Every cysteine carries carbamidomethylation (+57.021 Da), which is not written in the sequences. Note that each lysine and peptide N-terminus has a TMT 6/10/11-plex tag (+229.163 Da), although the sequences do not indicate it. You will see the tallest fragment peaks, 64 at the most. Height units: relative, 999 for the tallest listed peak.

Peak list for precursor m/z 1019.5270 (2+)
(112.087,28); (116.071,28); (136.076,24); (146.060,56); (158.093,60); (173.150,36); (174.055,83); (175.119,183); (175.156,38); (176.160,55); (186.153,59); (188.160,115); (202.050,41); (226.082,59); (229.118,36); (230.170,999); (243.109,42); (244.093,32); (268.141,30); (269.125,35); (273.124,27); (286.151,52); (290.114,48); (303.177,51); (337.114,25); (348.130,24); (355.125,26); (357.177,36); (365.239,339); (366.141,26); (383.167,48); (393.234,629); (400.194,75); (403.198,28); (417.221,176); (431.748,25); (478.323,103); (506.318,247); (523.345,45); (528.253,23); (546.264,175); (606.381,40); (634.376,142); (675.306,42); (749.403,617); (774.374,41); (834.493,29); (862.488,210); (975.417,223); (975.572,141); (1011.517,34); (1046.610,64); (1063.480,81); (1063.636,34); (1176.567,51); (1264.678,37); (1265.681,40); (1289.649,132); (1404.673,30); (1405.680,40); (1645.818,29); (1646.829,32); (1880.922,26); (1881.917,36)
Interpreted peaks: 175.119 (y1 +R); 303.177 (y2 +Q); 417.221 (y3 +N); 546.264 (y4 +E); 675.306 (y5 +E); 774.374 (y6 +V); 1063.480 (y8 +AW[Dioxidation]); 1176.567 (y9 +L); 1289.649 (y10 +L); 1404.673 (y11 +D); 1645.818 (y13 +LQ); 393.234 (b1 +Y); 506.318 (b2 +L); 634.376 (b3 +Q); 749.403 (b4 +D); 862.488 (b5 +L); 975.572 (b6 +L); 1046.610 (b7 +A); 1264.678 (b8 +W[Dioxidation]); 158.093 (y1-NH3); 286.151 (y2-NH3); 400.194 (y3-NH3); 528.253 (y4-H2O); 975.417 (y7-NH3); 365.239 (a1); 478.323 (a2); 606.381 (a3); 834.493 (a5); 229.118 (internal-DL); 243.109 (internal-NQ); 244.093 (internal-QD); 290.114 (internal-AW[Dioxidation]); 357.177 (internal-LQD); 403.198 (internal-LAW[Dioxidation]); 112.087 (imm(R-NH3)); 136.076 (imm(Y)); 230.170 (tag ion); 1265.681 (b8 M+1); 1405.680 (y11 M+1); 1646.829 (y13 M+1)
ID: YLQDLLAW[Dioxidation]VEENQR (90%)
Molecular formula: C88[13C]4H141N22[15N]O29 | Calculated monoisotopic mass: 2037.0370 Da | Precursor mass error: +1.2 ppm | Matched intensity: 84% | Backbone bonds with an ion: 13 of 13 | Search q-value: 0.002 | Observed mass: 2037.039 Da | Order not shown by the fragments: none

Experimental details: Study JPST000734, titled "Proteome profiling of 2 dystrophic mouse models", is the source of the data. This sample is of Mus musculus origin. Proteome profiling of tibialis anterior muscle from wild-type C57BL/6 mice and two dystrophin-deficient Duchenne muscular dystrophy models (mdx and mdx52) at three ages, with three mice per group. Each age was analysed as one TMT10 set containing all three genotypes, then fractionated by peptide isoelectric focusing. The sample: strain: C57BL/6 background; material: tibialis anterior muscle; health: mixed: healthy and Duchenne muscular dystrophy models; multiplexed genotypes: wild type, mdx, mdx52 (3 mice each); fraction: IEF fraction 24. Proteins were subjected to digestion with trypsin. Fragmentation: HCD; instrument: Q Exactive.